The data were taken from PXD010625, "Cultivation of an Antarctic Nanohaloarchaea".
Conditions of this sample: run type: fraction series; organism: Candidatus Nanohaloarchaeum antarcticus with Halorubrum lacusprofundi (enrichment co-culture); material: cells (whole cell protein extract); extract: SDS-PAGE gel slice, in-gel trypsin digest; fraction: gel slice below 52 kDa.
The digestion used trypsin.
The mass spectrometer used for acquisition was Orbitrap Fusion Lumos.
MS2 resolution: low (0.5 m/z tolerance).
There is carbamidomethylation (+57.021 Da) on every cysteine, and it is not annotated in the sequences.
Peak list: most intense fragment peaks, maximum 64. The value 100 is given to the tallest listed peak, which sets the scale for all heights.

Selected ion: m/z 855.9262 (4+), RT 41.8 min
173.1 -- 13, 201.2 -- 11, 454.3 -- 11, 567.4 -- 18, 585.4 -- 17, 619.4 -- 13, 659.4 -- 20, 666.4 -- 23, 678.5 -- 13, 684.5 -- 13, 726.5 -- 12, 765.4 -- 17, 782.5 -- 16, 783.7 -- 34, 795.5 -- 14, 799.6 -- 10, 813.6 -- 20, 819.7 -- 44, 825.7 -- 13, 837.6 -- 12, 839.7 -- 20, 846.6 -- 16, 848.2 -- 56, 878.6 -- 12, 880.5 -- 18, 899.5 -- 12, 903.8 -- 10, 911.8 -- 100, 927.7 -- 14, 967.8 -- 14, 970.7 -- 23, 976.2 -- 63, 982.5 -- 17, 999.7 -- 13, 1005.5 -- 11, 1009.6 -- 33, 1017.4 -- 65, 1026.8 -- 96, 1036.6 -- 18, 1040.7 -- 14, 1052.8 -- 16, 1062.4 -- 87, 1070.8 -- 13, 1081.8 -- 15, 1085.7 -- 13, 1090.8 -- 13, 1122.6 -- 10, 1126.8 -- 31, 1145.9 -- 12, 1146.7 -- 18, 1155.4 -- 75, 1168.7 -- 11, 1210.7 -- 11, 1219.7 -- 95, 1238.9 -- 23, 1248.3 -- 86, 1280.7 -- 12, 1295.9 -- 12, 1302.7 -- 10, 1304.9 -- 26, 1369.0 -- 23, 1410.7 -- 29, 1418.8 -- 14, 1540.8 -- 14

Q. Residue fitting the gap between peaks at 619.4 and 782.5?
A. Gap: 163.1 | Match: tyrosine (Y) | Residue mass: 163.1

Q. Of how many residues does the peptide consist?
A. It has 32 residues.

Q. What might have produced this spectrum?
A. TVAEALVELGEGEATELAARPTTEAEYMELAR
ID confidence: 99%

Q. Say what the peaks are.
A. 911.8 [y16^2 or y7] | 1026.8 [y18^2] | 1219.7 [y22^2] | 1062.4 [y19^2] | 1248.3 [y23^2] | 1155.4 [y21^2] | 976.2 [y17^2] | 848.2 [b17-H2O^2] | 819.7 [y14^2] | 1126.8 [y20^2] | 1410.7 [y12] | 1304.9 [y24^2] | 666.4 [b7-H2O] | 813.6 [b8] | 567.4 [b6-H2O] | 585.4 [b6] | 765.4 [y6-NH3] | 982.5 [y8] | 782.5 [y6] | 1418.8 [y26^2] | 795.5 [b8-H2O] | 173.1 [a2] | 684.5 [b7] | 619.4 [y5] | 1295.9 [y24-H2O^2 or y11-H2O] | 1280.7 [b13-H2O] | 201.2 [b2] | 454.3 [b5-H2O]

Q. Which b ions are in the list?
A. b2, b6, b7 and b8.

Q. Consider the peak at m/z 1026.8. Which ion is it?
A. The peak at m/z 1026.8 is y18^2: the last 18 residues (TELAARPTTEAEYMELAR), charge 2+.

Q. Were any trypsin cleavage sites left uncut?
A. Missed cleavages: none.

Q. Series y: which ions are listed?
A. y5, y6, y8, y12, y14, y17, y18, y19, y20, y21, y22, y23, y24 and y26.